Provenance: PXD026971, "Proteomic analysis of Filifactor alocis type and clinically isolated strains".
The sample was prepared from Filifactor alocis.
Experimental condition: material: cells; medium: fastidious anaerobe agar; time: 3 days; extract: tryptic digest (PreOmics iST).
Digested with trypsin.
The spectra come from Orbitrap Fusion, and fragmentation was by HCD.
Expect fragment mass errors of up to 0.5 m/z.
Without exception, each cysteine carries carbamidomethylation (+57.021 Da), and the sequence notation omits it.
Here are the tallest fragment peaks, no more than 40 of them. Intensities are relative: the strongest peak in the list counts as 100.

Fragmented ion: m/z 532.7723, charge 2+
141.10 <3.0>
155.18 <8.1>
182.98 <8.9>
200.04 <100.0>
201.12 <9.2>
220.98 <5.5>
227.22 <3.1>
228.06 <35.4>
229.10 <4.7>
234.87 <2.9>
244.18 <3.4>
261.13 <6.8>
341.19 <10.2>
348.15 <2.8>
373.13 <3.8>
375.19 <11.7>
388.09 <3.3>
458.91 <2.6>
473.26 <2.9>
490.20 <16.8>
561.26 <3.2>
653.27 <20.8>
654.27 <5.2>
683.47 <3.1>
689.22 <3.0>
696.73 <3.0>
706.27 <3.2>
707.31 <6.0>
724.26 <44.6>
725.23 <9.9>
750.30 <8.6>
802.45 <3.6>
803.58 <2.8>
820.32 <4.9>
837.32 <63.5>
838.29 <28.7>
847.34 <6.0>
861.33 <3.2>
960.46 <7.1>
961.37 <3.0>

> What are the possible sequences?
NILAYDNNK, near certain

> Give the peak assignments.
200.04 is a2 | 837.32 is y7 | 724.26 is y6 | 228.06 is b2 | 838.29 is y7 isotope | 653.27 is y5 | 490.20 is y4 | 375.19 is y3 | 341.19 is b3 | 725.23 is y6 isotope | 261.13 is y2 | 707.31 is y6-NH3 | 654.27 is y5 isotope | 820.32 is y7-NH3 | 244.18 is y2-NH3 | 706.27 is y6-H2O | 473.26 is y4-NH3

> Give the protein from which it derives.
UDP-N-acetylmuramoylalanine--D-glutamate ligase (murD, D6GRV0), residues 29 to 37.

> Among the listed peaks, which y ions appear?
y2, y3, y4, y5, y6 and y7.